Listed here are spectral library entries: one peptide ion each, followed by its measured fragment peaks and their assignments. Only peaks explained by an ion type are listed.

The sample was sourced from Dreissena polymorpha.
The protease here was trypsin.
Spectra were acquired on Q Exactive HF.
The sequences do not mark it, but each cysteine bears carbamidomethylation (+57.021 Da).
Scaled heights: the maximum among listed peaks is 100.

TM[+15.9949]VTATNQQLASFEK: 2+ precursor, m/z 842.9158
129.102 : 35 <y1-H2O>
185.092 : 24 <b2-CH4SO>
249.090 : 100 <b2>
320.162 : 7 <a3>
348.156 : 14 <b3>
423.227 : 7 <y3>
510.257 : 29 <y4>
581.294 : 25 <y5>
694.373 : 13 <y6>
1064.533 : 8 <y9>
1165.580 : 31 <y10>
1236.627 : 25 <y11>
1337.665 : 30 <y12>
1436.753 : 24 <y13>
Certainty: almost certain

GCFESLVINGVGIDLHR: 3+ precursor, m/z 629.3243
173.128 : 16 <internal-SL-CO>
175.119 : 38 <y1>
185.165 : 19 <internal-LV-CO>
190.064 : 21 <a2>
201.123 : 34 <internal-SL>
213.159 : 15 <internal-LV>
217.081 : 8 <internal-ES>
218.059 : 74 <b2>
228.134 : 9 <internal-IN>
249.123 : 18 <internal-FE-CO>
277.118 : 39 <internal-FE>
300.190 : 18 <internal-SLV>
330.165 : 16 <internal-ESL>
346.139 : 19 <internal-FES-H2O>
364.150 : 26 <internal-FES>
425.262 : 47 <y3>
540.290 : 29 <y4>
653.372 : 11 <y5>
710.394 : 100 <y6>
809.461 : 18 <y7>
866.484 : 52 <y8>
963.501 : 14 <y9-NH3>
980.528 : 98 <y9>
1076.589 : 15 <y10-NH3>
1093.610 : 77 <y10>
1192.680 : 19 <y11>
Certainty: almost certain

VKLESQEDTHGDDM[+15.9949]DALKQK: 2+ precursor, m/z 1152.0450
228.170 : 14 <b2>
257.160 : 27 <y2-H2O>
258.144 : 28 <y2-NH3>
275.171 : 30 <y2>
403.266 : 46 <y3>
516.349 : 16 <y4>
587.388 : 41 <y5>
785.452 : 15 <y7-CH4SO>
849.451 : 21 <y7>
900.479 : 13 <y8-CH4SO>
929.456 : 31 <b8>
964.477 : 14 <y8>
1006.460 : 14 <b18-NH3++>
1030.512 : 15 <b9>
1072.530 : 20 <y10-CH4SO>
1079.497 : 16 <y9>
1120.049 : 100 <p-CH4SO++>
1136.531 : 23 <y10>
1143.539 : 33 <p-NH3++>
1167.560 : 29 <b10>
1273.583 : 12 <y11>
1310.638 : 13 <y12-CH4SO>
1339.610 : 24 <b12>
1374.627 : 18 <y12>
1454.635 : 31 <b13>
1652.703 : 15 <b15-CH4SO>
1716.704 : 16 <b15>
Certainty: almost certain